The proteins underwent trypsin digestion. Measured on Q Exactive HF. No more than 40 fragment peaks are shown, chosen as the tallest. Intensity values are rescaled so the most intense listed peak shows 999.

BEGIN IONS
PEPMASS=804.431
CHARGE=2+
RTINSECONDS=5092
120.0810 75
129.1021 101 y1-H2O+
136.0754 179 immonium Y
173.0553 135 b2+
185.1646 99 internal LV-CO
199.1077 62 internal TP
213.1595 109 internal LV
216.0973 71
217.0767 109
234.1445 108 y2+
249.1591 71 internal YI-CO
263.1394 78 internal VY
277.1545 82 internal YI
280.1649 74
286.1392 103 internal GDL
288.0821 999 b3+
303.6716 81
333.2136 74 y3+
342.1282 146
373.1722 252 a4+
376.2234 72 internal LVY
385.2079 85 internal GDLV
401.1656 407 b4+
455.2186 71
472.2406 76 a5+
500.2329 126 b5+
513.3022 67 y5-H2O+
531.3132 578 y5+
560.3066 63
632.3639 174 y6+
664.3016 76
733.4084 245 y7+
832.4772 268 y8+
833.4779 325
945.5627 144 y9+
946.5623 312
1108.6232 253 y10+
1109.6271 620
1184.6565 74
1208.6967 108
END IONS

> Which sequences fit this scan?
{"DGDLVYIVTTPTVSK": "confident"}

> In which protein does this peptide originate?
Ribonuclease J (rnj, A0AAX1K353), residues 321 to 335.

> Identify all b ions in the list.
b2, b3, b4 and b5.

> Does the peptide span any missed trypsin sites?
None.

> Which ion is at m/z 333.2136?
m/z 333.2136: y3+, the last 3 residues (VSK), charge 1+.